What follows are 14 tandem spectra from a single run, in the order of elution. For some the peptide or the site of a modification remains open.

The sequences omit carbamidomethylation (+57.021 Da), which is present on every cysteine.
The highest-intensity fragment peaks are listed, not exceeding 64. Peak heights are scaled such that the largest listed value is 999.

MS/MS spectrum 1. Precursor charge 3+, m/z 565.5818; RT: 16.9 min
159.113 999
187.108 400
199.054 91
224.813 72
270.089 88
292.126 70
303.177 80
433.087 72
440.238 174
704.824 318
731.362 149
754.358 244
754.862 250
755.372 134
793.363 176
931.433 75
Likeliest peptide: unassigned

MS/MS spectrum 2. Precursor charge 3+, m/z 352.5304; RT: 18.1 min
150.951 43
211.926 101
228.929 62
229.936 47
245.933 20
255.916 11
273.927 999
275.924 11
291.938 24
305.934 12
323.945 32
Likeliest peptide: unidentified

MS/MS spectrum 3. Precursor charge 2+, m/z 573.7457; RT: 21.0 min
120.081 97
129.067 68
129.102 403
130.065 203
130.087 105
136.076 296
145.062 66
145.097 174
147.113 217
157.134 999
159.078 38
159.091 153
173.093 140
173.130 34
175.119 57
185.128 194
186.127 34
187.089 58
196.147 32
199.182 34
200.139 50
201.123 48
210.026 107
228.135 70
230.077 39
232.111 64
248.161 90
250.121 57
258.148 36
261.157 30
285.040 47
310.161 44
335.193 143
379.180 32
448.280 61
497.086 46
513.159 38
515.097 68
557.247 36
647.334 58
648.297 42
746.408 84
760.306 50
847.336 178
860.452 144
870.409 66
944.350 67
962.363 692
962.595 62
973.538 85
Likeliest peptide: unidentified

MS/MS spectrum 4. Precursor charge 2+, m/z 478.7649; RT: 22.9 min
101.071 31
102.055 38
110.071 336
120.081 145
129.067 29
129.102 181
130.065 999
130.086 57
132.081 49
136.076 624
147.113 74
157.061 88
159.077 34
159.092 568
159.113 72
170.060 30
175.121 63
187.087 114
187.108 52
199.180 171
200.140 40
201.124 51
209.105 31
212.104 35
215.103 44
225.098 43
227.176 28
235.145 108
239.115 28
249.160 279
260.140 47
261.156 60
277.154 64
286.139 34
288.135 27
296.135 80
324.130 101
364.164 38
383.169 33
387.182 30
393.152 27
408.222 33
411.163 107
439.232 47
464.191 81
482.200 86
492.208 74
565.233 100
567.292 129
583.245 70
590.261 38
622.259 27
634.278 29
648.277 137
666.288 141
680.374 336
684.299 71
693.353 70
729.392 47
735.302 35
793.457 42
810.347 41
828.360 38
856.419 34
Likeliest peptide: YIIQTYR
Match confidence: 75%
Other candidates: anything else (25%)
Explained peaks:
mz,ion
175.121,y1 +R
439.232,y3 +TY
567.292,y4 +Q
680.374,y5 +I
793.457,y6 +I
277.154,b2 +YI
249.160,a2
101.071,Imm-Q
136.076,Imm-Y

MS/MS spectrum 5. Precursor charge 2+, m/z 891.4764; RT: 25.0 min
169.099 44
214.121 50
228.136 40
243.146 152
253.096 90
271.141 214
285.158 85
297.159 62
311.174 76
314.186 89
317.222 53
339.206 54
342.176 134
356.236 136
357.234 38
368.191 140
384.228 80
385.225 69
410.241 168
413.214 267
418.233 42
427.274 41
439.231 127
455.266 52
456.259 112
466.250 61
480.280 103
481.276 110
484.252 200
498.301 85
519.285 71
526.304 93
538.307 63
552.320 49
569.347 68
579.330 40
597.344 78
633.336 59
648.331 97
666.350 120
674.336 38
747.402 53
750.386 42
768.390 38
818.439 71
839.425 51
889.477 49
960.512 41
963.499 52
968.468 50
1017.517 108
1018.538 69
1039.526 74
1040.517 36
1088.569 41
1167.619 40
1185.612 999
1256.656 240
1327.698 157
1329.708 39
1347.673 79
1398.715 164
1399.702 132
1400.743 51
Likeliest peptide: no peptide assigned

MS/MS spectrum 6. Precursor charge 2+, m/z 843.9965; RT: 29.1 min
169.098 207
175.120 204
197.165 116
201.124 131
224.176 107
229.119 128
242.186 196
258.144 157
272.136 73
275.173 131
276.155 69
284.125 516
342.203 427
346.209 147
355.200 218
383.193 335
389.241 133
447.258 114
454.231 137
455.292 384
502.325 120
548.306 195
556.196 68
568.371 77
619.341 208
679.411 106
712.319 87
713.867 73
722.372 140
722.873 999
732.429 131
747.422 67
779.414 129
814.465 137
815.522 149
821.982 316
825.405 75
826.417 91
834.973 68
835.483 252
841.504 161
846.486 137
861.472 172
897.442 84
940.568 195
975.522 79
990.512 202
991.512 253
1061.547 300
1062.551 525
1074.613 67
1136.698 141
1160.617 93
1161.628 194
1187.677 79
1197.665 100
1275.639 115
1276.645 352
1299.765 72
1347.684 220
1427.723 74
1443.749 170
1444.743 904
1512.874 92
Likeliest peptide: none found
Seems to contain ions of: KLPADVAEELATTAQK, charge 2, m/z 842.96; its peaks: b2 242.186, y2 275.173, y3 346.209, y4 447.258, y5 548.306, y6 619.341, y7 732.429, y8 861.472, y9 990.512, y10 1061.547, y11 1160.617, y12 1275.639

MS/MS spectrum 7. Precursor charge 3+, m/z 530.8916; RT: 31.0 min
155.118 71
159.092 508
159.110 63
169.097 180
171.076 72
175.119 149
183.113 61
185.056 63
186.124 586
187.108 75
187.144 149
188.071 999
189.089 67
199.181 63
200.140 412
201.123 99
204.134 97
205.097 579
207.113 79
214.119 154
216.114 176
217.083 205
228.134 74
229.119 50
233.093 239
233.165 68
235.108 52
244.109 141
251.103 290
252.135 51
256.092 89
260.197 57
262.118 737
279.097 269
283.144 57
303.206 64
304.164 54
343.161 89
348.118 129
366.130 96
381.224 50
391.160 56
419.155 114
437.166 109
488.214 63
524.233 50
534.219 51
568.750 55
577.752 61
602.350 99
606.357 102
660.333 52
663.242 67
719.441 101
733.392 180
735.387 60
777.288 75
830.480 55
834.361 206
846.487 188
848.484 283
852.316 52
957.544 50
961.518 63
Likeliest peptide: no confident match

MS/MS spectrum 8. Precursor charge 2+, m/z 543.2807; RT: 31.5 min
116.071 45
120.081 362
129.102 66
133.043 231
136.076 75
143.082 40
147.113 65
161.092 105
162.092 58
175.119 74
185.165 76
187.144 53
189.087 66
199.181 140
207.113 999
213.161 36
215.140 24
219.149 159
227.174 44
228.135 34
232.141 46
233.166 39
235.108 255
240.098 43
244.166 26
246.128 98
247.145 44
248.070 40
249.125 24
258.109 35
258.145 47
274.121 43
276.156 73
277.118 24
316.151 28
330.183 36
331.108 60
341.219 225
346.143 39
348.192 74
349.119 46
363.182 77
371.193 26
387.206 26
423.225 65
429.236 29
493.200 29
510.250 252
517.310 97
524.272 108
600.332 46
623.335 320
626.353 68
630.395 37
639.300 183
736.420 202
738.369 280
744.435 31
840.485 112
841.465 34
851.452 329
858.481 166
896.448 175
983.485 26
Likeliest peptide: AYIFSIDEK
Match confidence: 45%
Other candidates: anything else (55%)
Explained peaks:
mz,ion
147.113,y1 +K
276.156,y2 +E
738.369,y6
851.452,y7 +I
235.108,b2 +AY
348.192,b3 +I
129.102,y1-18
258.145,y2-18
330.183,b3-18
207.113,a2
316.151,int. SID
120.081,Imm-F
136.076,Imm-Y
Probable second peptide in the scan: TSCLLFMGR, charge 2, m/z 542.77; its peaks: y1 175.119, b2 189.087, y2 232.141, b3 349.119, y3 363.182, y4 510.250, y5 623.335, y6 736.420, y7 896.448, y8 983.485

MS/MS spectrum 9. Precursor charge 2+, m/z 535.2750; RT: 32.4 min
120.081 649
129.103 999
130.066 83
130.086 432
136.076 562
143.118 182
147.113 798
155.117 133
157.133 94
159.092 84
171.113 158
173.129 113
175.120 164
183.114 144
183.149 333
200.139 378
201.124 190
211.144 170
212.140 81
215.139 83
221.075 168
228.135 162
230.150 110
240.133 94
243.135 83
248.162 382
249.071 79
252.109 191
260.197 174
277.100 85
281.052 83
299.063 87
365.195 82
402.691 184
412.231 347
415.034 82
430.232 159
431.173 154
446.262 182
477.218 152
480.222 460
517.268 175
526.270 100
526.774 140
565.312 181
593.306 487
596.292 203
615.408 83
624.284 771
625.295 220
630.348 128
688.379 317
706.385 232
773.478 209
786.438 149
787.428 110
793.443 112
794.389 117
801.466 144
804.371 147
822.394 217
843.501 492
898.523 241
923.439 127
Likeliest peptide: unidentified
Seems to contain ions of: HNIDLLPIYIHGAK, charge 3, m/z 535.31; its peaks: y1 147.113, b2 252.109, b3 365.195, y4 412.231, b4 480.222, b5 593.306, y6 688.379, b6 706.385, y7 801.466

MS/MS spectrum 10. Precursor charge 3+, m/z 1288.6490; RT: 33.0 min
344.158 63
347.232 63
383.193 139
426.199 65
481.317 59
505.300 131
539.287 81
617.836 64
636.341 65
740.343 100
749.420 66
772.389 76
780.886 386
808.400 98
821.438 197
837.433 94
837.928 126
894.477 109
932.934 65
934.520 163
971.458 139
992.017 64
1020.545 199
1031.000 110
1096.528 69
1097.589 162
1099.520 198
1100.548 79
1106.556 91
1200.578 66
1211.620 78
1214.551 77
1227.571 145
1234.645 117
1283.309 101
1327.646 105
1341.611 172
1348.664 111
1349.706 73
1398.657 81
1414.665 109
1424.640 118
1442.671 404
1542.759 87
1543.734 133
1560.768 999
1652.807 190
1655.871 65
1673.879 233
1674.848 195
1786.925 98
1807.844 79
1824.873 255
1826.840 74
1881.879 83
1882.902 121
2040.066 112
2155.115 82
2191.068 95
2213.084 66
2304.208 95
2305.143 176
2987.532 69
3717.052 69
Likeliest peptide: not identified

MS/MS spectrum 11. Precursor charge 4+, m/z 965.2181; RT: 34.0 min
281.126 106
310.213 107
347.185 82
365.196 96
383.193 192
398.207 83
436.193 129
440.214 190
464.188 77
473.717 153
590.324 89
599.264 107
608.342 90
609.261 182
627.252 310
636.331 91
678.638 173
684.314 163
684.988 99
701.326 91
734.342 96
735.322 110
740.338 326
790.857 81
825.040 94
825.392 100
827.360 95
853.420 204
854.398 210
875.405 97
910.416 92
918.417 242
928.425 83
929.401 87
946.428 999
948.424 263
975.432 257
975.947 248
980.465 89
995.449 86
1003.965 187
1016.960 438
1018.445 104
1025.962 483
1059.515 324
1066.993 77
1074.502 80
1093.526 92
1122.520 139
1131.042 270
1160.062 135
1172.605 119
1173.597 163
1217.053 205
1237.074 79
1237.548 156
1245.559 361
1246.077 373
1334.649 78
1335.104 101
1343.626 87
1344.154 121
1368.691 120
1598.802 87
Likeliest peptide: not identified

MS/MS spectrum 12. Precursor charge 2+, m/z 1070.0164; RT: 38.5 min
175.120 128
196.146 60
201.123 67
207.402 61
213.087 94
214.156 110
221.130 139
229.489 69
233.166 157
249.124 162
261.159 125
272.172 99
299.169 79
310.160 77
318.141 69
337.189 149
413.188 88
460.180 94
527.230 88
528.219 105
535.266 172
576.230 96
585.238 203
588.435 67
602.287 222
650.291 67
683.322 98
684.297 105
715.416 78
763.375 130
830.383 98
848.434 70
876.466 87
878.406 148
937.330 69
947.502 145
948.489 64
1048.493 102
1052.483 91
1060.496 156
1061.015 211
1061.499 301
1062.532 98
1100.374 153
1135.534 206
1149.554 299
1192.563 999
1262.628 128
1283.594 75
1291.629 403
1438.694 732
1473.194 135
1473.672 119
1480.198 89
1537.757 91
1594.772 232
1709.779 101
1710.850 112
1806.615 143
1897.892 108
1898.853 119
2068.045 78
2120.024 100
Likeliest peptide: none found

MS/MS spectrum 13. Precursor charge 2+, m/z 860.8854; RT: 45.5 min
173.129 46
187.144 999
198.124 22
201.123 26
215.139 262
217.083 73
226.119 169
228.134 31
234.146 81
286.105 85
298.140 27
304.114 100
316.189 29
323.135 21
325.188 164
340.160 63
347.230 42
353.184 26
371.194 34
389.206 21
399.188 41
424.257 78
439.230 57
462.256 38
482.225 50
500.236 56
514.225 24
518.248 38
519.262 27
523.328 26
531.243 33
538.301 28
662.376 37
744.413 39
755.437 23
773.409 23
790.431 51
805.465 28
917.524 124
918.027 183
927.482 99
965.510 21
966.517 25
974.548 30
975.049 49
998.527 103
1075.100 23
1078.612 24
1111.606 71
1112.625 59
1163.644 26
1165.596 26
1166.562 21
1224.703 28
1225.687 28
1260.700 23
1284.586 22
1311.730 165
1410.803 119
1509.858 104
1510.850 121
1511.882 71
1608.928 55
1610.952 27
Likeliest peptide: unassigned

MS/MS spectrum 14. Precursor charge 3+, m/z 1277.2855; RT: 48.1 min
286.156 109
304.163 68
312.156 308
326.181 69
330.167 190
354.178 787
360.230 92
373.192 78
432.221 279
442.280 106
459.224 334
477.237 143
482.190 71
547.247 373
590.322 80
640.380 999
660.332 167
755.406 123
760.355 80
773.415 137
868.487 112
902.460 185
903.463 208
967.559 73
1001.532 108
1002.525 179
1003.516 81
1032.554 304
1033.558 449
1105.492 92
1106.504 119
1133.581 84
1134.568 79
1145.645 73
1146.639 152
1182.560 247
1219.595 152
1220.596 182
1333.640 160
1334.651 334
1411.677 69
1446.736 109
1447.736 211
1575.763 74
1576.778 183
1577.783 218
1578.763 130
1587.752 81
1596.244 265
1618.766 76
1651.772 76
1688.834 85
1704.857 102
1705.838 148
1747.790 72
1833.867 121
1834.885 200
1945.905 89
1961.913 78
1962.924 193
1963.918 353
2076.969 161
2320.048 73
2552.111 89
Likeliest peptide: unknown
Seems to contain ions of: DLTFIEEQEINSMVELIDQER, charge 2, m/z 1276.12; its peaks: y2 304.163, b3 330.167, y3 432.221, b4 477.237, y4 547.247, b5 590.322, y5 660.332, y6 773.415, y7 902.460, y8 1001.532, y10 1219.595, y11 1333.640, y13 1575.763, y16 1961.913

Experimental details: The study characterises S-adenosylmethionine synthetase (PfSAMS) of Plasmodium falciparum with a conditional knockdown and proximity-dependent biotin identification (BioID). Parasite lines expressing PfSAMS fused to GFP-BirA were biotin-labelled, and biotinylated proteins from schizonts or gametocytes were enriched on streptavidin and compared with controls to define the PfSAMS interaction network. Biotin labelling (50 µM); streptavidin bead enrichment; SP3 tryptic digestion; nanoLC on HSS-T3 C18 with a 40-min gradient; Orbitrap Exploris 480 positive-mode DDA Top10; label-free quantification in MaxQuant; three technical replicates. Conditions of this sample: organism: Plasmodium falciparum; strain: NF54; extract: streptavidin pull-down of biotinylated proteins; method: nanoLC-MS/MS Orbitrap Exploris 480 DDA positive mode. Proteolysis was carried out with trypsin. Acquired with HCD fragmentation.